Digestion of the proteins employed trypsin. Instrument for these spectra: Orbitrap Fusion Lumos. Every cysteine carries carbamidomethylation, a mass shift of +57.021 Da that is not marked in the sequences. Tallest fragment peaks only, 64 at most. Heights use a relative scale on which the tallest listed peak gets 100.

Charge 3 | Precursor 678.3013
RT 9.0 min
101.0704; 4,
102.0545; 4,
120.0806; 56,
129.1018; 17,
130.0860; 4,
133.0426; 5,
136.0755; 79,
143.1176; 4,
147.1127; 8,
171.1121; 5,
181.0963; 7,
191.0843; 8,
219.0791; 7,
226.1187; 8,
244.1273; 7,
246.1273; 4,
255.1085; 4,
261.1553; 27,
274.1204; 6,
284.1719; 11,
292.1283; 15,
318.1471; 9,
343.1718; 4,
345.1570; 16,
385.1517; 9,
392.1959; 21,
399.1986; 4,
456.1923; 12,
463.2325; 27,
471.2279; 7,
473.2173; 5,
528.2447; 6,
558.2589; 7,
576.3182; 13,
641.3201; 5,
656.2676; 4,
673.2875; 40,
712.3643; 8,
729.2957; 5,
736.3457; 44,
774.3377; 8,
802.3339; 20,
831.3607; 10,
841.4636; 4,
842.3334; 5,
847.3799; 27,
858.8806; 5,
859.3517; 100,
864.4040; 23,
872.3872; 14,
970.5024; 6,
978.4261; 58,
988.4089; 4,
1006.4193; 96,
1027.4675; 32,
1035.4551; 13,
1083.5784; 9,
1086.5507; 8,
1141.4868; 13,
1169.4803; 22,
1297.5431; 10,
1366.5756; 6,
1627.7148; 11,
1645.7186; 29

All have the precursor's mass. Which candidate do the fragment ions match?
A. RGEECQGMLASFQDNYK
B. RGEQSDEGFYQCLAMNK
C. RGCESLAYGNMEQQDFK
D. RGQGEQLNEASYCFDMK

Chosen: B (RGEQSDEGFYQCLAMNK).

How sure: 99%
Identified fragments: imm. Q = 101.0704, imm. E = 102.0545, imm. F = 120.0806, y1-H2O+ = 129.1018, y1-NH3+ = 130.0860, imm. C(cam) = 133.0426, imm. Y = 136.0755, y1+ = 147.1127, y2-NH3+ = 244.1273, internal CL-CO = 246.1273, y2+ = 261.1553, internal CL = 274.1204, internal YQ = 292.1283, b3+ = 343.1718, internal CLA = 345.1570, y3+ = 392.1959, y4+ = 463.2325, b4+ = 471.2279, internal QCLA = 473.2173, b5+ = 558.2589, y5+ = 576.3182, b6-NH3+ = 656.2676, b6+ = 673.2875, b12++ = 729.2957, y6+ = 736.3457, a7+ = 774.3377, b7+ = 802.3339, a8+ = 831.3607, b8-NH3+ = 842.3334, y7-NH3+ = 847.3799, b8+ = 859.3517, y7+ = 864.4040, a9+ = 978.4261, b9-H2O+ = 988.4089, b9+ = 1006.4193, y8+ = 1027.4675, a10+ = 1141.4868, b10+ = 1169.4803, b11+ = 1297.5431